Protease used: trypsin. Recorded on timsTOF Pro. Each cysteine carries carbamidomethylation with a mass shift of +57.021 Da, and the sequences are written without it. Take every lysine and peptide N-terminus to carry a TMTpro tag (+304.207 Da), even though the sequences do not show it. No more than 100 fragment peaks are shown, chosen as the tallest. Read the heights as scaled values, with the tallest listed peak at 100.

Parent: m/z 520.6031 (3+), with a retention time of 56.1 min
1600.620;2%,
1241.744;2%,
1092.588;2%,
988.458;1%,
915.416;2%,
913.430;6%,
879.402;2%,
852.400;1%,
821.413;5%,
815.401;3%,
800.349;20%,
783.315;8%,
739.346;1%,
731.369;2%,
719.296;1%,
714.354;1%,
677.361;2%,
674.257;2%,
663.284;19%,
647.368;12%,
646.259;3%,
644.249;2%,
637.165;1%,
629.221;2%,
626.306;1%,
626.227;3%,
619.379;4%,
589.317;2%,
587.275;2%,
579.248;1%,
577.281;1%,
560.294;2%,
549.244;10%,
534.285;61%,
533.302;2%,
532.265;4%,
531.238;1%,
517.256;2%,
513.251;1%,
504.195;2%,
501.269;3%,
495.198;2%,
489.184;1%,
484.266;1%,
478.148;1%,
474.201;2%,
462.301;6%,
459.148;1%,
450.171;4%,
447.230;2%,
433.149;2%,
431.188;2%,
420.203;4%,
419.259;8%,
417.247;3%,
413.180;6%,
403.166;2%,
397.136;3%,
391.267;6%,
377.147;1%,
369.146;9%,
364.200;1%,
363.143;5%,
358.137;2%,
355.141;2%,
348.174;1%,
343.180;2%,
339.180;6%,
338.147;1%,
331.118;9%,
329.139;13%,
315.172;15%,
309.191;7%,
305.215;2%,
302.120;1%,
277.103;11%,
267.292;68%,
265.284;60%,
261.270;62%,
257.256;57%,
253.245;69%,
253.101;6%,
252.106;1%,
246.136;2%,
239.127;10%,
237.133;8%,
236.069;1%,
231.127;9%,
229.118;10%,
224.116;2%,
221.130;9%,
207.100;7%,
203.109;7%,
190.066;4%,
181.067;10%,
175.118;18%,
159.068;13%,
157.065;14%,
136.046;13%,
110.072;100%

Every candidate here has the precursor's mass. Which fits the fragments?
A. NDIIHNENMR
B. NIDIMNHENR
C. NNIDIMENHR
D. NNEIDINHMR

Option A.

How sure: 99%
Matched peaks:
110.072 immonium H
534.285 b2
800.349 y6
663.284 y5
175.118 y1
647.368 b3
549.244 y4
783.315 y6-17
419.259 b1
913.430 y7
391.267 a1
619.379 a3
420.203 y3
646.259 y5-17
358.137 internal NEN
517.256 b2-17
495.198 internal HNEN
305.215 cleaved tag
531.238 y4-18